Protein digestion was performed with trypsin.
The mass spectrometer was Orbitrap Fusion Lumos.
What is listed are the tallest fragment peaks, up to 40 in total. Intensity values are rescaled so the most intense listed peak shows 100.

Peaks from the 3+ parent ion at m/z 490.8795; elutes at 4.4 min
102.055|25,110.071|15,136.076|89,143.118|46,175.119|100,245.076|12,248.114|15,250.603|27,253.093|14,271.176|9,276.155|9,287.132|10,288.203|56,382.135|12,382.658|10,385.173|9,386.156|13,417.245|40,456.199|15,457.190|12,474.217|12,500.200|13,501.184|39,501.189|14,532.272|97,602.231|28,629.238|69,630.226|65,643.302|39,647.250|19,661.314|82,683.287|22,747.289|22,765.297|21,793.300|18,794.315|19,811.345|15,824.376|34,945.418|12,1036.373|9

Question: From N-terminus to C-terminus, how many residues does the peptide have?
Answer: Peptide length = 11 residues.

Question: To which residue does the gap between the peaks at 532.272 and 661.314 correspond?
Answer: Observed 129.042, residue mass 129.043, matched to glutamate (E).

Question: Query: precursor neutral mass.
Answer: In daltons, 1469.617, from (m/z − 1.00728) × 3.

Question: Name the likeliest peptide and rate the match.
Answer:
  QHHDEYEDEIR (99%)

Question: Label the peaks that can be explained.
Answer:
ion	m/z
y1	175.119
y4	532.272
Y immonium	136.076
y5	661.314
b5-H2O	629.238
b5-NH3	630.226
y2	288.203
y3	417.245
b4-NH3	501.184
y5-H2O	643.302
y6	824.376
b4-H2O²⁺	250.603
E immonium	102.055
b5	647.250
b2-H2O	248.114
H immonium	110.071
int HD	253.093
b4-H2O	500.200
b3-NH3	386.156
int HDE	382.135
int DE	245.076
b8-H2O	1036.373
y2-NH3	271.176
b3-H2O	385.173